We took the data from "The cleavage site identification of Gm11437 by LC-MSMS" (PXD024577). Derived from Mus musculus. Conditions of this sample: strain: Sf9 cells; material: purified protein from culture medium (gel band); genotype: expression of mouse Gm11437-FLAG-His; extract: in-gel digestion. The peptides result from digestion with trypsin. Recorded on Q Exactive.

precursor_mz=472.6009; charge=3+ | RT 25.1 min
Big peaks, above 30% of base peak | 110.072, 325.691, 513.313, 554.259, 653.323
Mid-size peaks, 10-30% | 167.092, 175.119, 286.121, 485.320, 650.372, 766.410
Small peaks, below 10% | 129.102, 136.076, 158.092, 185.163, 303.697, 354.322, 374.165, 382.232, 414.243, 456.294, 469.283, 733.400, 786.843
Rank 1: (cam)-RVTVHLVYSER
Confidence in the match: 0.60
Neutral mass: 1414.781 Da
Explained peaks: {"y1": 175.119, "y4": 554.259, "y5": 653.323, "y6": 766.410, "b3": 414.243, "b4": 513.313, "b5": 650.372, "b5++": 325.691, "b6++": 382.232, "y1-NH3": 158.092, "y3-NH3": 374.165, "a4": 485.320, "immonium H": 110.072, "immonium Y": 136.076}